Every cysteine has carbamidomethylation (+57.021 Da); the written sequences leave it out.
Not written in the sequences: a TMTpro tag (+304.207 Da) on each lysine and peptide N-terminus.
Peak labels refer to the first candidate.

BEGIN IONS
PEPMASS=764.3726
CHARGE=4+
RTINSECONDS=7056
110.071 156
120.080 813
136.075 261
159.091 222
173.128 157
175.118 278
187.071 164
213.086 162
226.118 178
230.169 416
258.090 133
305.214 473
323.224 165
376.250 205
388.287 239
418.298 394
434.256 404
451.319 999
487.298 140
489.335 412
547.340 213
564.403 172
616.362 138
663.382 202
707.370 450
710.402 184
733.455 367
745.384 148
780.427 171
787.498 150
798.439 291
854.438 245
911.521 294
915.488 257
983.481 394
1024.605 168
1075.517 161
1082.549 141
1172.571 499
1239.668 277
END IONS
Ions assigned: {"immonium F": 120.08, "y1": 175.12, "cleaved tag": 305.21, "b1": 434.26, "y4": 487.30, "b2": 547.34, "b3": 707.37, "y6": 745.38, "b4": 854.44, "y8": 915.49, "b5": 983.48, "y9": 1075.52, "b6": 1082.55, "y10": 1172.57}
Sequence: ELCFEVGEGESLDLPCGLEEAIQR
Match probability: 0.99
Mods: only the fixed ones
Elemental formula: C124[13C]7H209N31[15N]2O46S2
Theoretical neutral mass: 3053.4646 Da
Cleavages seen: 12 of 23
Protein match: Peptidyl-prolyl cis-trans isomerase FKBP4 (Fkbp4, P30416)
Residues: 187-210
Neutral mass: 3053.461 Da

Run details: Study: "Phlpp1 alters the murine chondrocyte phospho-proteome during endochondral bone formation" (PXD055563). The origin of the sample is Mus musculus. Experimental condition: material: chondrocytes; extract: total protein (unenriched); fraction: 03. Digestion enzyme: trypsin. The mass spectrometer used for acquisition was Orbitrap Fusion Lumos.